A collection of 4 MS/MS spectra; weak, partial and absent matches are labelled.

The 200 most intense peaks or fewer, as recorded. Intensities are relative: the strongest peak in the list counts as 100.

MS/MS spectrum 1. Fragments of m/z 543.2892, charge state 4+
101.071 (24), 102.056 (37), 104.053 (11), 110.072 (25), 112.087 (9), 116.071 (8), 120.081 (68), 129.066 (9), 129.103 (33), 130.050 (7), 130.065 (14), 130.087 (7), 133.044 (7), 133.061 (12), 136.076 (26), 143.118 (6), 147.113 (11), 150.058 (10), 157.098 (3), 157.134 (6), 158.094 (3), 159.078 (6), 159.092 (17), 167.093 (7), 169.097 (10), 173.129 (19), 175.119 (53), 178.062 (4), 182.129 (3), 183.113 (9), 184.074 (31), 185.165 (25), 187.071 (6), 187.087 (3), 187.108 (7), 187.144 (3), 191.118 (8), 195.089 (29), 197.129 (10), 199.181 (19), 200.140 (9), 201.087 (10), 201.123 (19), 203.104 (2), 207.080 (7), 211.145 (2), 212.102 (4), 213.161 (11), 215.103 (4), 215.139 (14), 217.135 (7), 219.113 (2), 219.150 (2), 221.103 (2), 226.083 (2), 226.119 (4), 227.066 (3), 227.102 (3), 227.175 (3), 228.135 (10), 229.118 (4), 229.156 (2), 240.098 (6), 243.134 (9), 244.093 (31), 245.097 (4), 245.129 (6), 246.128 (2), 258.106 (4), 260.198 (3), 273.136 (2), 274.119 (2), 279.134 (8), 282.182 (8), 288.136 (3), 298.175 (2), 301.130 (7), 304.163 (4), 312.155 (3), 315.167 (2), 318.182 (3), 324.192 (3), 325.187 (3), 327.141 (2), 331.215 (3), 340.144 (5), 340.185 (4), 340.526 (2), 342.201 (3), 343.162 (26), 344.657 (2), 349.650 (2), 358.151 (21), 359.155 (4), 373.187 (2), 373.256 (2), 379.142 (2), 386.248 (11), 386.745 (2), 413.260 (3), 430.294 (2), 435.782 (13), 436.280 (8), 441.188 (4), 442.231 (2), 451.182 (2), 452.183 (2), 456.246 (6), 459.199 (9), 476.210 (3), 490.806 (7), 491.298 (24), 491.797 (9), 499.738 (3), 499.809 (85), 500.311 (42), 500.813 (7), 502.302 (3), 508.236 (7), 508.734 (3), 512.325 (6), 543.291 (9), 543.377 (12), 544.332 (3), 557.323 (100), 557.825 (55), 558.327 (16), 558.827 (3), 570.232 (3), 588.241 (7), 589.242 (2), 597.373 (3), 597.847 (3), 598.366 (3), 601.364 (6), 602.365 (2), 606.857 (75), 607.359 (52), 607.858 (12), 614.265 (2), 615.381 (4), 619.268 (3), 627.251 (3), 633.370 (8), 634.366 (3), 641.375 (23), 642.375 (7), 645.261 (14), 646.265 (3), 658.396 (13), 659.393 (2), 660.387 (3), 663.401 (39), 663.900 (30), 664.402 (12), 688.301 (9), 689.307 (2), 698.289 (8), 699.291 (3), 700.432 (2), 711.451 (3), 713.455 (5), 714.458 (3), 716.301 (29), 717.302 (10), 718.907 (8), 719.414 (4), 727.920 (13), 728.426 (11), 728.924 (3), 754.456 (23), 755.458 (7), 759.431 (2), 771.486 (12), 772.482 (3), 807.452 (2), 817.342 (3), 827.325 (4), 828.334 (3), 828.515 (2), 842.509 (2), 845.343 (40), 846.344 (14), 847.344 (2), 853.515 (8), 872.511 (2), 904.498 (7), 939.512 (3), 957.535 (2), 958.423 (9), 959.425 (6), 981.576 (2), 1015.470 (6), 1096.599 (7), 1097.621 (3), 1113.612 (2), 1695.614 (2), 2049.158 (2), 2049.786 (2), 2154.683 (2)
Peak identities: no ion series assigned
What it could be: unassigned

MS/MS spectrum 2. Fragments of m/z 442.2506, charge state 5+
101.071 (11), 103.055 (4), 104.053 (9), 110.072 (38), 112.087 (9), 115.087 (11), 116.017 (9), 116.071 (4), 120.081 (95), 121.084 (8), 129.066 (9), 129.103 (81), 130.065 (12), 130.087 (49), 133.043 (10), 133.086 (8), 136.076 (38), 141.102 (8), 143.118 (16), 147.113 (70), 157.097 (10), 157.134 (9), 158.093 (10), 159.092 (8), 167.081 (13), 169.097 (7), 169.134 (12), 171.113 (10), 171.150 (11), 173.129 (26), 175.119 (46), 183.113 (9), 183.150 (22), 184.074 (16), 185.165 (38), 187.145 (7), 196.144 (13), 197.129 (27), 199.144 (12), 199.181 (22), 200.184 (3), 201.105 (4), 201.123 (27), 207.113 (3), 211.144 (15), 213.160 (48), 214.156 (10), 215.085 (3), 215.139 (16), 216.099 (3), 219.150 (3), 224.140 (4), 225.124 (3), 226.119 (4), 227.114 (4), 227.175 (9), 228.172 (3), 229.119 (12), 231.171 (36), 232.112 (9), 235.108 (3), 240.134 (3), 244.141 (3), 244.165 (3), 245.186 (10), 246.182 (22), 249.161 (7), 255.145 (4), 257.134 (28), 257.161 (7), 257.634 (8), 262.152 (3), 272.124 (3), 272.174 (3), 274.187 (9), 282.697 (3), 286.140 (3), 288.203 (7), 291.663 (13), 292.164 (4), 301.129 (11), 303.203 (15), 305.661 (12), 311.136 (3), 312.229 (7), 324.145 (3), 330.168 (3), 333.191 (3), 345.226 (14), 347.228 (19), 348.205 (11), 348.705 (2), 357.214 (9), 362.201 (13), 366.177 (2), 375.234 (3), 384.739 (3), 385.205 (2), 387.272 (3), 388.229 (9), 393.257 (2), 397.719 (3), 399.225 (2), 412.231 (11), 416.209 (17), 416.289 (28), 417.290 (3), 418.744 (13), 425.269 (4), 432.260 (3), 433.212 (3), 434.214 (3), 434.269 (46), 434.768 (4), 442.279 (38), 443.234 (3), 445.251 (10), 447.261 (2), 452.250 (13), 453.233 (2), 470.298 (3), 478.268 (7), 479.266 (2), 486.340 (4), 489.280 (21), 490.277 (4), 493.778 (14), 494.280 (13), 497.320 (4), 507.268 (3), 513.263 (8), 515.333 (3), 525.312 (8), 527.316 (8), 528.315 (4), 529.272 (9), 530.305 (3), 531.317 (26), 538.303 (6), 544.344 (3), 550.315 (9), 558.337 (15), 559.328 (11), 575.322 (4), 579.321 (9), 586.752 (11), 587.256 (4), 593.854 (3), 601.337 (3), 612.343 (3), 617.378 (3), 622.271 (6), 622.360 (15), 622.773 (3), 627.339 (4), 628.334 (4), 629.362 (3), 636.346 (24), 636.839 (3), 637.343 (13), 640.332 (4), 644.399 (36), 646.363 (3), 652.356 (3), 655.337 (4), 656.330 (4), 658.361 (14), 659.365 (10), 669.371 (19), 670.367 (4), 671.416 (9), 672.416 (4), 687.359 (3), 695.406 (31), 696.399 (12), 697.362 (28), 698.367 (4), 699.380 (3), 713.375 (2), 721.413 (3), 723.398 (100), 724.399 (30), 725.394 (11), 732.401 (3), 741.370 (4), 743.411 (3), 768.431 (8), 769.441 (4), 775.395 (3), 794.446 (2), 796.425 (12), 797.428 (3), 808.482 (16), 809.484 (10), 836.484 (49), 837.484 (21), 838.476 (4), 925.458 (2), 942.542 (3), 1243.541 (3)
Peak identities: y1 = 147.113, y2 = 246.182, y3 = 347.228, y4 = 478.268, y5 = 575.322, y6 = 646.363, y7 = 743.411, y9(2+) = 493.778, y10(2+) = 550.315, y12(2+) = 636.346, b3 = 416.209, b4 = 513.263, b4(2+) = 257.134, b5(2+) = 305.661, b6 = 723.398, b6(2+) = 362.201, b7 = 836.484, b7(2+) = 418.744, b13(2+) = 732.401, y1-H2O = 129.103, y1-NH3 = 130.087, y2-H2O = 228.172, y12-H2O(2+) = 627.339, y16-H2O(2+) = 838.476, a1 = 133.043, a2 = 232.112, a6 = 695.406, a7 = 808.482, int. VGD = 272.124, int. GDI = 286.140, int. SRPA = 412.231, M immonium = 104.053, R-NH3 immonium = 112.087, b4(2+) 13C = 257.634, y9(2+) 13C = 494.280, b6 13C = 724.399, a7 13C = 809.484, b7 13C = 837.484
What it could be:
- C[+57.0215]VRPPIIVGDISRPAPMTVK via the M+1 peak - 0.99
Chemical formula: C97H168N28O26S2
Share of listed intensity explained: 32%
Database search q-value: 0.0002
Protein's organism: Neurospora crassa

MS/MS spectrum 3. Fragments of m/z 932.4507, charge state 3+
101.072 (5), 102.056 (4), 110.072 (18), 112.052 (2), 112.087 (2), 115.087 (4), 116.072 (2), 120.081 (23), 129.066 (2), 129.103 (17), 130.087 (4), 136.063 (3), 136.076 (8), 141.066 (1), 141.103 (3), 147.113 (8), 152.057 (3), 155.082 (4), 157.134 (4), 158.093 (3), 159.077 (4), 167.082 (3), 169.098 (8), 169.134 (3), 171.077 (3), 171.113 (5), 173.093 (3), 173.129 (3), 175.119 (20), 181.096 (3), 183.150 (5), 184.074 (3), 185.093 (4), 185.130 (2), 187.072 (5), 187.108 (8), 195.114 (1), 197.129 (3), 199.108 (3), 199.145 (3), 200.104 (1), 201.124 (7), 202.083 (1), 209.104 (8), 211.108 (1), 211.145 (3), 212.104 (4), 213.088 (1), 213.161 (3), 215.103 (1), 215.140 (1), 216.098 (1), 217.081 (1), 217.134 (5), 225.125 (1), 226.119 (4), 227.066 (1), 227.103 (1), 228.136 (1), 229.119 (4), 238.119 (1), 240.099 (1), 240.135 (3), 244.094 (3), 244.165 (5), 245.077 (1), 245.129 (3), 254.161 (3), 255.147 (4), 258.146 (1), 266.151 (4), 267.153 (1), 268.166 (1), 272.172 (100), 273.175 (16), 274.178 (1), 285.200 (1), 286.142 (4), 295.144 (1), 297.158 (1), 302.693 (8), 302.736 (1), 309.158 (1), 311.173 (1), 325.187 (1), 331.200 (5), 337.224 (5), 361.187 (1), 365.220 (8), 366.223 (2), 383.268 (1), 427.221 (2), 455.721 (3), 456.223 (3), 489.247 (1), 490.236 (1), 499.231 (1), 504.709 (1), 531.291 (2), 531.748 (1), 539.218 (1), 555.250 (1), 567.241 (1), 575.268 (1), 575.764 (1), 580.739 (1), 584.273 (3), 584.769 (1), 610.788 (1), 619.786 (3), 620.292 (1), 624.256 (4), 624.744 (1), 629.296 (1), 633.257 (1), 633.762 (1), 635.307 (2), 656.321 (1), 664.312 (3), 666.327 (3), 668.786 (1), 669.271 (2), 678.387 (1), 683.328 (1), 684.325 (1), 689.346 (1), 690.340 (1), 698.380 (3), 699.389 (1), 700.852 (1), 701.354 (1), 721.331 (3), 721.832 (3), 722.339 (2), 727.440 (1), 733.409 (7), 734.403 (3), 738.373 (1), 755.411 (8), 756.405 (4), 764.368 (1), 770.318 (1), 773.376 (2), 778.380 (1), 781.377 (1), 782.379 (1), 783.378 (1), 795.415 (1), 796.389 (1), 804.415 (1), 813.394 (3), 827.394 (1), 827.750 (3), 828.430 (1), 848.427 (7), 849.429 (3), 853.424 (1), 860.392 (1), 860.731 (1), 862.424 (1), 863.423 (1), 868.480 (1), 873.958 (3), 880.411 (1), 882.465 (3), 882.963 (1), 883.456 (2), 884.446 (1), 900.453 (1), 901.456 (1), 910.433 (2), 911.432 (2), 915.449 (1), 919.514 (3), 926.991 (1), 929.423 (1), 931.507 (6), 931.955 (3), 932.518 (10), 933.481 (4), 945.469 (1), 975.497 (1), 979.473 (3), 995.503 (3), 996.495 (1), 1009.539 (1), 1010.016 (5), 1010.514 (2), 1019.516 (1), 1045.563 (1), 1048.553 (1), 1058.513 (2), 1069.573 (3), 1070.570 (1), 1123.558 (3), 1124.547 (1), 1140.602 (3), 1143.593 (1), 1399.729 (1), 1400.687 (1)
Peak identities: y1 = 175.119, y3 = 361.187, y3(2+) = 181.096, y4 = 489.247, y4(2+) = 245.129, y7 = 848.427, y8 = 995.503, y9 = 1123.558, b2 = 285.200, y1-NH3 = 158.093, b14-NH3(2+) = 827.394, Q immonium = 101.072, E immonium = 102.056, R-NH3 immonium = 112.087, F immonium = 120.081, Y immonium = 136.076, y7 13C = 849.429
What it could be:
- KRTFTTVADNQQT[+79.9663]VQFPVYQGER via the M+2 peak - 0.30

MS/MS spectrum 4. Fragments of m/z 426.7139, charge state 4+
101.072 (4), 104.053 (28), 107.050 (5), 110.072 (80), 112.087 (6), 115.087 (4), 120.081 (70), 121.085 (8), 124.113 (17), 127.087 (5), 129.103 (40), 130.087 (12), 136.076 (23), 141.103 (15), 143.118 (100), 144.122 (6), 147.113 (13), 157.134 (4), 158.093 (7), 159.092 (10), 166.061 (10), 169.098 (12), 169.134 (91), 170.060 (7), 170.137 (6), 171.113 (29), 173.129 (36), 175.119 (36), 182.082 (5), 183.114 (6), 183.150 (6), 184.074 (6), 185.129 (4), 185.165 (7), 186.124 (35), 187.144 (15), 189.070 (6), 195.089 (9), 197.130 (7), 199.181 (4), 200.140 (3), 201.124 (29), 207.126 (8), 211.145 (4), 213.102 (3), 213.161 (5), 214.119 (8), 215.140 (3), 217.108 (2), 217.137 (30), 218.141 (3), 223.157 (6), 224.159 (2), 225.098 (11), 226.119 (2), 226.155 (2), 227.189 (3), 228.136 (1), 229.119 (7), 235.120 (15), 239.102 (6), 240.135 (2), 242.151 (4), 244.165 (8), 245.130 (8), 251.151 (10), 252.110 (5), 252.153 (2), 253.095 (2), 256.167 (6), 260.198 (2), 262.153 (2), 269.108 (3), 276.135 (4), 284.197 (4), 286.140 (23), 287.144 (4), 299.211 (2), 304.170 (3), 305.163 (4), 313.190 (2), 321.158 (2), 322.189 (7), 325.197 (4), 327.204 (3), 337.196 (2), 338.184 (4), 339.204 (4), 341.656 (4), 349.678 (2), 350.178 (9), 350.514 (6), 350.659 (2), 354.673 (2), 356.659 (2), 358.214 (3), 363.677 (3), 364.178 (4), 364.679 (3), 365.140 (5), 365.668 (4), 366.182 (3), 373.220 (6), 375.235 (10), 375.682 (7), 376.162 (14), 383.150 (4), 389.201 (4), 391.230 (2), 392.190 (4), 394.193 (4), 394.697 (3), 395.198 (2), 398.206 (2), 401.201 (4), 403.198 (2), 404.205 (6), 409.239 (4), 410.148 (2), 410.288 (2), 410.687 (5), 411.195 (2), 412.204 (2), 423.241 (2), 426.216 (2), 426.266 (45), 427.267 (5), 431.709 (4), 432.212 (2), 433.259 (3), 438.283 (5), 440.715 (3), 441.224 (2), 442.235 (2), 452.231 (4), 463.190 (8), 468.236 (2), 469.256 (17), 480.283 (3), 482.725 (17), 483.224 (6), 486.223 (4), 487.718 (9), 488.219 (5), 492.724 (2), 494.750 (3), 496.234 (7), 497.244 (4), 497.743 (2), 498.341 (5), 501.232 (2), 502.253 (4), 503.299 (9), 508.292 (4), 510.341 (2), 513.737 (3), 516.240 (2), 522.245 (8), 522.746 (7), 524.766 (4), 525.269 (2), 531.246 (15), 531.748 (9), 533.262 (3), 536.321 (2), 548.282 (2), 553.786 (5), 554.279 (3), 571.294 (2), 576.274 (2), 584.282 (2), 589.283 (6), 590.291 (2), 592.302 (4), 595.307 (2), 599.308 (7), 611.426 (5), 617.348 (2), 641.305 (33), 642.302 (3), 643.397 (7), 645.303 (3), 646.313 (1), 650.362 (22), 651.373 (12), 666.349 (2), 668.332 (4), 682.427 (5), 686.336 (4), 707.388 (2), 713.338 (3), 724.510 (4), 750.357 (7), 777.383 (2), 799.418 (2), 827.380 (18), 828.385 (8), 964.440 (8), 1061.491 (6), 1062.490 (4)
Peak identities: y1 = 182.082, y2 = 239.102, y3 = 376.162, y4 = 463.190, y5 = 576.274, y6 = 713.338, y8 = 827.380, y9 = 964.440, y9(2+) = 482.725, y10 = 1061.491, y10(2+) = 531.246, y11(3+) = 392.190, y12(2+) = 645.303, y13(3+) = 468.236, b2 = 245.130, y10-H2O(2+) = 522.245, a2 = 217.137, int. HGG = 252.110, int. GLD = 286.140, int. HLS = 338.184, int. PHGGH = 486.223, int. PHGGHL = 599.308, M immonium = 104.053, H immonium = 110.072, Y immonium = 136.076, a2 13C = 218.141, int. GLD 13C = 287.144, y9(2+) 13C = 483.224, y10-H2O(2+) 13C = 522.746, y10(2+) 13C = 531.748, y8 13C = 828.385, y10 13C = 1062.490
What it could be:
- LMGLDLPHGGHLSHGY - 0.95
Chemical formula: C76H114N22O21S
Share of listed intensity explained: 22%
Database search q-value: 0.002

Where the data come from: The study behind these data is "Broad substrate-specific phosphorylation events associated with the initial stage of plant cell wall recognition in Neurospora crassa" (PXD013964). Derived from Neurospora crassa. Enzymatic digestion was performed using trypsin. The experiment used Q Exactive as its mass spectrometer.